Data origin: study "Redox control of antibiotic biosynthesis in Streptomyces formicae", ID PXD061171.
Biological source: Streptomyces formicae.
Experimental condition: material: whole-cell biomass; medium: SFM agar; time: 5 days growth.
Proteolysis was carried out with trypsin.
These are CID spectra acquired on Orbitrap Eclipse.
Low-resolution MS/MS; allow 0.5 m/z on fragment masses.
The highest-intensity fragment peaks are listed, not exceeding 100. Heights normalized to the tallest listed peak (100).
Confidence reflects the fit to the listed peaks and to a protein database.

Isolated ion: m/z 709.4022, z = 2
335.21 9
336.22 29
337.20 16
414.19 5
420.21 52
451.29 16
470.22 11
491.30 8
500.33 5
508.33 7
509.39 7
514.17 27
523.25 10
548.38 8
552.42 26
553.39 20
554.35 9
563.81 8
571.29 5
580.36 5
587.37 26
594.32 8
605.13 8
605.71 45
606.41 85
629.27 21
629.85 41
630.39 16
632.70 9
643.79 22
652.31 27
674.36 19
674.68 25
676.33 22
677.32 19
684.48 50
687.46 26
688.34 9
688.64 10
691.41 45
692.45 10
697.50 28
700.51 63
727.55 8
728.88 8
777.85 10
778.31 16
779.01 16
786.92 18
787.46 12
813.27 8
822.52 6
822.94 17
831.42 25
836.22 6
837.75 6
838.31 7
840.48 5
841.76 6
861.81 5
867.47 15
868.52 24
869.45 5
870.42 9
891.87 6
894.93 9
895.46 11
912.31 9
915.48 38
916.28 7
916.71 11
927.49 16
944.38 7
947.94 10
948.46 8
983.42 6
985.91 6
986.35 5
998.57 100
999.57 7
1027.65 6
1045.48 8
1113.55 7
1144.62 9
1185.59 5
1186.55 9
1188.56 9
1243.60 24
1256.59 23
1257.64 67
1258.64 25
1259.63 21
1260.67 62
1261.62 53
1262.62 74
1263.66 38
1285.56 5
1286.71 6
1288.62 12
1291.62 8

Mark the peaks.
y_5	587.37
y_8	870.42
y_9	927.49
y_10	998.57
b_1	420.21
b_2	491.30
b_3	548.38
b_6	831.42
b_7	944.38
b_8	1045.48
b_9	1144.62
b_10	1243.60
b_8-H2O	1027.65
a_5	674.36
prec-H2O²⁺	700.51
y_10 M+1	999.57

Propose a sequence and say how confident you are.
  (tmtpro)-DAGGPELTVVR: almost certain, 99%